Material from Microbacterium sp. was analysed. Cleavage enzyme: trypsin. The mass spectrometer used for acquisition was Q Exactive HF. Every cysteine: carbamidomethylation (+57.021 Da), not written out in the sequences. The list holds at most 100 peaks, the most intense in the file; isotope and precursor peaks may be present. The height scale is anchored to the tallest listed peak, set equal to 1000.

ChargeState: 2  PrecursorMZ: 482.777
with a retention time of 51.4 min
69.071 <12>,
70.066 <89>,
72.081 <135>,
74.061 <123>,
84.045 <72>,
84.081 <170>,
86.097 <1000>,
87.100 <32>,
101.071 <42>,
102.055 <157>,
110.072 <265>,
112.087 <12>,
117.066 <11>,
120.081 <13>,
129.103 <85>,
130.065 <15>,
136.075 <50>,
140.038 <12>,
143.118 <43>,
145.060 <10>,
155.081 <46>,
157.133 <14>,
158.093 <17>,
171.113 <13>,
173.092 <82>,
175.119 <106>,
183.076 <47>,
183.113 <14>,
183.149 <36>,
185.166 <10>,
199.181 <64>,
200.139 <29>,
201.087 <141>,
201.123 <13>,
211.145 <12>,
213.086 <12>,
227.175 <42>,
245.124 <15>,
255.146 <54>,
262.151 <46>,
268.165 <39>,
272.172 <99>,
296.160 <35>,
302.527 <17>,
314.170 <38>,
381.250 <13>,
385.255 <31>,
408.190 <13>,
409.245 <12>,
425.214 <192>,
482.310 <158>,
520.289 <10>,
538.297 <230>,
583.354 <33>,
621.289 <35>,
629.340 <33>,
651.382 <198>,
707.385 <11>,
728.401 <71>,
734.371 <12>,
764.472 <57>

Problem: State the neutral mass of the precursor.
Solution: 963.539 Da, from (m/z − 1.00728) × 2.

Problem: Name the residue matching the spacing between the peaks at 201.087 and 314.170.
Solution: With a residue mass of 113.084, leucine or isoleucine (L/I) matches the gap of 113.083.

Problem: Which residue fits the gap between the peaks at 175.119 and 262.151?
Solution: The residue mass of serine (S) is 87.032, which matches the gap of 87.032.

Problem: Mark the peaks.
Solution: y(1) +R = 175.119 | y(2) +S = 262.151 | y(3) +Y = 425.214 | y(4) +L = 538.297 | y(5) +L = 651.382 | y(6) +I = 764.472 | b(2) +EA = 201.087 | b(3) +I = 314.170 | y(1)-17 = 158.093 | y(2)-17 = 245.124 | y(3)-17 = 408.190 | y(4)-18 = 520.289 | b(2)-18 = 183.076 | b(3)-18 = 296.160 | b(4)-18 = 409.245 | a(1) = 102.055 | a(2) = 173.092 | int(IL-28) = 199.181 | int(IL) = 227.175 | immonium E-18 = 84.045 | immonium L/I = 86.097 | immonium R-17 = 112.087 | immonium Y = 136.075 | immonium L/I M+1 = 87.100

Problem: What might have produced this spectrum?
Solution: EAILLYSR (99%)
Another precursor seems to contribute: KYDVDLETPLPR (3+, m/z 482.59): y(2) = 272.172 | y(3) = 385.255 | y(4) = 482.310 | y(5) = 583.354 | b(5) = 621.289 | b(6) = 734.371